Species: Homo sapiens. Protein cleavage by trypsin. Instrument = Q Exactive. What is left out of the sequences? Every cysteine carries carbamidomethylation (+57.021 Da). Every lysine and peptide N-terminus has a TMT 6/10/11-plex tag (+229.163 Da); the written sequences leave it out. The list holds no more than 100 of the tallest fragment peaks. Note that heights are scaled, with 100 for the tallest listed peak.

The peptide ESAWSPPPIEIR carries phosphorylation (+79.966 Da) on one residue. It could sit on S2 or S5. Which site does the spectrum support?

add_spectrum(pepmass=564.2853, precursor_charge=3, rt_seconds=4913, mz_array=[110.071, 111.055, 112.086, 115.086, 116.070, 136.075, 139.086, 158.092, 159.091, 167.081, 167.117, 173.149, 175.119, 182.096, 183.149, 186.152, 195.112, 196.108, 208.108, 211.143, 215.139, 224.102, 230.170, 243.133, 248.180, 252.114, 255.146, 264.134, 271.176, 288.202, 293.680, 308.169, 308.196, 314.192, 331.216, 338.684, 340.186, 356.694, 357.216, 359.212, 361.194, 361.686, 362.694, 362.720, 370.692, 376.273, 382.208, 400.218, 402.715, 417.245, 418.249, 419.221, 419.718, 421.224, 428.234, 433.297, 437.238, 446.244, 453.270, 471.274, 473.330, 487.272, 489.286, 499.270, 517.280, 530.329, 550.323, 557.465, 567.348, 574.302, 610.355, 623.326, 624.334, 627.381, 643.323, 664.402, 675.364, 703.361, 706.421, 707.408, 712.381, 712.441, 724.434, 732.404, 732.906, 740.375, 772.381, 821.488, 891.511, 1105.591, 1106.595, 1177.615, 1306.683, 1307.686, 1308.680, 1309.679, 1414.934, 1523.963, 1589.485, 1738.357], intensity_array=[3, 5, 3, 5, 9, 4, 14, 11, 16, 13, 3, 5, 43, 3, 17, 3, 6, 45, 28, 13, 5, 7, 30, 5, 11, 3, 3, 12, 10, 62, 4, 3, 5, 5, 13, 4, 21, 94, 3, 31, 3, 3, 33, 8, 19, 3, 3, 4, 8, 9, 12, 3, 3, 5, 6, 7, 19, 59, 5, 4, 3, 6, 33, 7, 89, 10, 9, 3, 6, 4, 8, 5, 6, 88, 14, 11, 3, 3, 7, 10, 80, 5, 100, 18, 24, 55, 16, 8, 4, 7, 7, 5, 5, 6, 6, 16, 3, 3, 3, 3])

The site is S5, that is, ESAWS(+79.97)PPPIEIR. Ion evidence (b3 at 517.280 and b4 at 703.361) fits S5, not S2.

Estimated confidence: very high
Peak assignments:
112.09 → immonium R-NH3
158.09 → y1-NH3
159.09 → immonium W
167.12 → PP-CO internal
175.12 → y1
183.15 → PI-CO internal
195.11 → PP internal
211.14 → PI internal
215.14 → IE-CO internal
230.17 → intact tag
243.13 → IE internal
271.18 → y2-NH3
288.20 → y2
308.20 → PPI internal
314.19 → y5^2
331.22 → a1
340.19 → PIE internal
359.21 → b1
362.72 → y6^2
400.22 → y3-NH3
417.25 → y3
418.25 → a2
428.23 → b2-H2O
437.24 → PPIE internal
446.24 → b2
453.27 → PIEI internal
489.29 → a3
499.27 → b3-H2O
517.28 → b3
530.33 → y4
550.32 → PPIEI internal
610.36 → y5-NH3
627.38 → y5
675.36 → a4
703.36 → b4
706.42 → y6-H2O
707.41 → y6-NH3
724.43 → y6
772.38 → b5-H3PO4
821.49 → y7